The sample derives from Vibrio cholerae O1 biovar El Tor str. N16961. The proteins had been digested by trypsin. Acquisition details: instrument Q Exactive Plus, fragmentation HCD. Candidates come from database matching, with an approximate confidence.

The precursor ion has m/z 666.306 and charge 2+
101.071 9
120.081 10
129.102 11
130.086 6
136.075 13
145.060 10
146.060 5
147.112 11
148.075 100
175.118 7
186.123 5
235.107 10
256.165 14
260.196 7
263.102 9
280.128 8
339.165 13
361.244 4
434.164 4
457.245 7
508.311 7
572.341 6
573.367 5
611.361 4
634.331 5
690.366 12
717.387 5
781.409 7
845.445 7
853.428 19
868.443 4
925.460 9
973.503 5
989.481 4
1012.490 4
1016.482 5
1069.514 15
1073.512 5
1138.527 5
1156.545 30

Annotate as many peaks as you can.
147.112 y1 +K
260.196 y2 +L
690.366 y6
853.428 y7 +Y
1016.482 y8 +Y
1073.512 y9 +G
145.060 b2 +SG
129.102 y1-H2O
130.086 y1-NH3
136.075 Imm-Y

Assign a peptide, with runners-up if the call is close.
SGNGYYSEDVLK
Probability: 0.99
Other candidates: none close

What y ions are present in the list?
y1, y2, y6, y7, y8 and y9.